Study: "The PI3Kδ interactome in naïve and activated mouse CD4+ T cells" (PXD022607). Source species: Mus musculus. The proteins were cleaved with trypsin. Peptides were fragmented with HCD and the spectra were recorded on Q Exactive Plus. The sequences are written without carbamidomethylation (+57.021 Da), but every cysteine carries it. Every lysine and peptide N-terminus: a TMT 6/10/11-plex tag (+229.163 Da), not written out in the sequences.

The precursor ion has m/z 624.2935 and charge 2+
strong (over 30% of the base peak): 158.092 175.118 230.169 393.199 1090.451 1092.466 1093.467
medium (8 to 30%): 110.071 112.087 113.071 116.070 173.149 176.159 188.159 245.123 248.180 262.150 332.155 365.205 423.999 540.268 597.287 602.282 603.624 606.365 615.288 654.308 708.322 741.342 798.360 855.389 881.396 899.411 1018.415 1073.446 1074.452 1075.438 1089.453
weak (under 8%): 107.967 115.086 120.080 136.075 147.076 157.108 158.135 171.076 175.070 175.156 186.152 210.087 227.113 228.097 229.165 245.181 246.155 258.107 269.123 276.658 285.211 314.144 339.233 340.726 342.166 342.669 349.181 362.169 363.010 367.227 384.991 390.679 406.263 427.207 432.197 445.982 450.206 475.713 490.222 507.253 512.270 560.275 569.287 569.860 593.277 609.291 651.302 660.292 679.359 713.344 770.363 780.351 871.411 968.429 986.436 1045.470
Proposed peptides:
1) M[Dioxidation]FGGSGTSSR (0.90)
Share of listed intensity explained: 56%
Bond coverage: 9 of 9
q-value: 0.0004
Peak labels:
y1: 175.118
y2: 262.150
y3: 349.181
y5: 507.253
y7: 651.302
y8: 708.322
y9: 855.389
b1: 393.199
b2: 540.268
b3: 597.287
b4: 654.308
b5: 741.342
b6: 798.360
b7: 899.411
b8: 986.436
y1-H2O: 157.108
y1-NH3: 158.092
y2-NH3: 245.123
y3-NH3: 332.155
y5-NH3: 490.222
b6-H2O: 780.351
b7-H2O: 881.396
b8-H2O: 968.429
a1: 365.205
a2: 512.270
a3: 569.287
a5: 713.344
a6: 770.363
a7: 871.411
precursor-H2O 2+: 615.288
int. SS-CO: 147.076
int. SS: 175.070
imm R-NH3: 112.087
imm F: 120.080
tag ion: 230.169